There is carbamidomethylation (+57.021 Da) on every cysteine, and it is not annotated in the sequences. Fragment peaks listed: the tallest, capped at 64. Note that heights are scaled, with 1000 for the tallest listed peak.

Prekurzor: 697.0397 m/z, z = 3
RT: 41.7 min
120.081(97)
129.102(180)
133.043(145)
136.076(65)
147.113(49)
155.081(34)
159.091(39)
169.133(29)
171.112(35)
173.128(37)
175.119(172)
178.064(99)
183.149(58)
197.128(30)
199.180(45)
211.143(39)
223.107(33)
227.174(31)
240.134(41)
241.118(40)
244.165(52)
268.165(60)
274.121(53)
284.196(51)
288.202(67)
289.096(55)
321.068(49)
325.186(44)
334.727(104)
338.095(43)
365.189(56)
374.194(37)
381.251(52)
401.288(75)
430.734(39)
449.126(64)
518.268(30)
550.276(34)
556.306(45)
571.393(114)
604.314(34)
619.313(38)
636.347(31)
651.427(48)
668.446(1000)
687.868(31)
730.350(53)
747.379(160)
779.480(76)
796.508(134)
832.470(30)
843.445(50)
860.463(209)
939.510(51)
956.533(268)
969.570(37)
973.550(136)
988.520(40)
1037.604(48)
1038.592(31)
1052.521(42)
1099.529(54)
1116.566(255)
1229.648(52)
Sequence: KQFNTQLLCCQPGLIIR
Confidence in the match: 99%
Calculated mass: 2088.0972 Da
Explained intensity: 77%
Bonds covered: 13 of 16
Observed mass: 2088.097 Da
Order not shown by the fragments: K1-F3, G13-L14
Peak labels: 120.08 b2-H2O 2+, 133.04 imm. C(cam), 155.08 int. PG, 171.11 int. GL, 175.12 y1, 199.18 int. LL-CO, 227.17 int. LL, 240.13 b2-NH3, 268.17 int. PGL, 274.12 int. LC, 284.20 int. GLI, 288.20 y2, 289.10 int. CQ, 321.07 int. CC, 334.73 y6 2+, 365.19 b6-H2O 2+, 374.19 b6 2+, 381.25 int. PGLI, 401.29 y3, 430.73 b7 2+, 449.13 int. CCQ, 518.27 b4, 550.28 y9-NH3 2+, 571.39 y5, 619.31 b5, 668.45 y6, 730.35 b6-NH3, 747.38 b6, 779.48 y7-NH3, 796.51 y7, 832.47 a7, 843.45 y14 2+, 860.46 b7, 939.51 y8-NH3, 956.53 y8, 973.55 b8, 1099.53 y9-NH3, 1116.57 y9, 1229.65 y10

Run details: Recorded for this sample: run type: standard. Peptides were fragmented with HCD. Material: synthetic peptides.